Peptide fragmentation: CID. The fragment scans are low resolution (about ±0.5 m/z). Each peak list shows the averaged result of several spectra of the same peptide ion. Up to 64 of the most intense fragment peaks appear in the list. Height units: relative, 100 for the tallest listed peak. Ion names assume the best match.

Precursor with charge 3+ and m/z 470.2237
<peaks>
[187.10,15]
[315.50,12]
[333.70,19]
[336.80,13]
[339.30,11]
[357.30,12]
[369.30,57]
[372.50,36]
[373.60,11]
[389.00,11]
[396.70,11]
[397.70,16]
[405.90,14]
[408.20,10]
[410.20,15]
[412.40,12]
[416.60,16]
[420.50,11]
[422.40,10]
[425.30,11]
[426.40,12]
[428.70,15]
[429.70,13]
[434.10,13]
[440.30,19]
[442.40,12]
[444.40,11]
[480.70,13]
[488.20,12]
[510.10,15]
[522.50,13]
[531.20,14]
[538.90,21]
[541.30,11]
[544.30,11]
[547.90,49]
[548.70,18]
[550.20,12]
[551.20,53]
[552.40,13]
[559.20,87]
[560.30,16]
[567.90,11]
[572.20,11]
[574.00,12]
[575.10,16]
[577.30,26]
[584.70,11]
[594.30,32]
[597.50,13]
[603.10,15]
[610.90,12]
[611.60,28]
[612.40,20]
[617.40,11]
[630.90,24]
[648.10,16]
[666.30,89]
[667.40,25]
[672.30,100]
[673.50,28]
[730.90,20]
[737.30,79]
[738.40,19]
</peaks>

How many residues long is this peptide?
It contains 12 residues.

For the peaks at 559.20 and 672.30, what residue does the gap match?
Peak-to-peak difference 113.10; matches leucine or isoleucine (L/I), residue mass 113.08.

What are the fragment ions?
551.20 [y4], 666.30 [y5 +D], 737.30 [y6 +A], 369.30 [y6 2+], 547.90 [y9 2+ +PFI], 187.10 [b2 +DA], 559.20 [b5 +QPF], 672.30 [b6 +I], 336.80 [b6 2+], 372.50 [b7 2+ +A], 560.30 [b5 13C], 667.40 [y5 13C], 738.40 [y6 13C]

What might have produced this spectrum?
DAQPFIADWM(ox)AK (confidence 0.99)